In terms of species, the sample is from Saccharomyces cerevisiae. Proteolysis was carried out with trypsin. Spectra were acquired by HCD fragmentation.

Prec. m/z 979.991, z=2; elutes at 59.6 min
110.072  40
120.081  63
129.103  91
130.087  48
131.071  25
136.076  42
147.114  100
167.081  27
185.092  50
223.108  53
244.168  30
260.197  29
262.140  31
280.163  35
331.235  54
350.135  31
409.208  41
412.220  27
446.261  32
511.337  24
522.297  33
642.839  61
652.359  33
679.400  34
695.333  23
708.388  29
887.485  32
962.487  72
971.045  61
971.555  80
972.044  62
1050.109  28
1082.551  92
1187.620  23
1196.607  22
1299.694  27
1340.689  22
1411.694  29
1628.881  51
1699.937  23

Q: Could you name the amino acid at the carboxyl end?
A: Lysine, written K.

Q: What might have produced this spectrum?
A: SYPSLNTNPNYSVIFDK
Estimated confidence: probable
Lower-ranked matches: none found

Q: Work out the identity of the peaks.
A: {"immonium F": 120.081, "y1-H2O": 129.103, "y1-NH3": 130.087, "immonium Y": 136.076, "y1": 147.114, "a2": 223.108, "y2": 262.140, "y3": 409.208, "int(PSLN)": 412.220, "y4": 522.297, "y6": 708.388, "y9": 1082.551, "y10": 1196.607, "y12": 1411.694}

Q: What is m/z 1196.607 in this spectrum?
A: The peak at m/z 1196.607 is the ion y10, which here means the last 10 residues (NPNYSVIFDK), charge 1+.